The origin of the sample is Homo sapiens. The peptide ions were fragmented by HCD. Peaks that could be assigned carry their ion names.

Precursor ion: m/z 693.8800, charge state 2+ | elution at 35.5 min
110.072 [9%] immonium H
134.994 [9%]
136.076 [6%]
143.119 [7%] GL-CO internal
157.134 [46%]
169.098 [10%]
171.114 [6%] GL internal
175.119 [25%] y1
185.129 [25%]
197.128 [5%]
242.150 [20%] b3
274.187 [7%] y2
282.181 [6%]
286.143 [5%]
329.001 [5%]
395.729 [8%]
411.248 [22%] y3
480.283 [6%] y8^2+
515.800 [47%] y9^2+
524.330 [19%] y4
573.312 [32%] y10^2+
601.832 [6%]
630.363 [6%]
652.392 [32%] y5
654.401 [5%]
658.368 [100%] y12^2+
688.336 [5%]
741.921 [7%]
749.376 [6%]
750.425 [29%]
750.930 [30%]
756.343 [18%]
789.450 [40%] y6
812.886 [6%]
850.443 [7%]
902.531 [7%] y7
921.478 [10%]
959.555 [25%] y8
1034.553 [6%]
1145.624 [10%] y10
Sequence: AGLDAGLHQLHVR (confidence 90%)
Precursor mass error: -5.3 ppm; Share of listed intensity explained: 61%; Taxon: Homo sapiens; Order not fixed by the main ion series: G2-L3